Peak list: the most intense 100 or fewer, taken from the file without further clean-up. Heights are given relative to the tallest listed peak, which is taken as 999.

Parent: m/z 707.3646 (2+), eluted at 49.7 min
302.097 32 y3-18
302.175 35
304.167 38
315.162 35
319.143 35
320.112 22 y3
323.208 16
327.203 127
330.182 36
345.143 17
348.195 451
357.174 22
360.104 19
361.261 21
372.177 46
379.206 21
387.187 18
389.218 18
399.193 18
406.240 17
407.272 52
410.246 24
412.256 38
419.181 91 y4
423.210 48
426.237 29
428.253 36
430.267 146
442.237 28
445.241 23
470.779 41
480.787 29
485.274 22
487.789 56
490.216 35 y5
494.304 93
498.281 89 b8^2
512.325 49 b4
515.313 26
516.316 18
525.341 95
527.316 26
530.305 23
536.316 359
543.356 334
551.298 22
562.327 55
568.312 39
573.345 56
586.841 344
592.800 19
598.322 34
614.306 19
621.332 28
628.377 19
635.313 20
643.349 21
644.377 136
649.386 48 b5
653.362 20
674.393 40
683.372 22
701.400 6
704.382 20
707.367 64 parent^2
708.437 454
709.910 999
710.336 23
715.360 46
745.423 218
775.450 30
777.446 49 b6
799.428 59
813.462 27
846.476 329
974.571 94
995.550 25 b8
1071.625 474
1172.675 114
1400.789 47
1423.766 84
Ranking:
1. LRLEHQFAVGED (prob. 90%)
PTMs: none
Elemental formula: C62H96N18O20
Monoisotopic mass: 1412.7048 Da
Error: +6.9 ppm
Backbone bonds with an ion: 6 of 11
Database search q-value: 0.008
Protein match: Alpha-mannosidase (Cadr_000025430, A0A5N4CKM5)
Position in protein: 913-924
Protein's organism: Camelus dromedarius

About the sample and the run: Organism of origin: Camelus dromedarius. Sample conditions: run type: fraction series; material: supraoptic nucleus; setting: winter; extract: aqueous 2,5-dihydroxybenzoic acid extract, C18 HPLC fraction. These are peptides measured without any protease digest. Instrument | impact HD.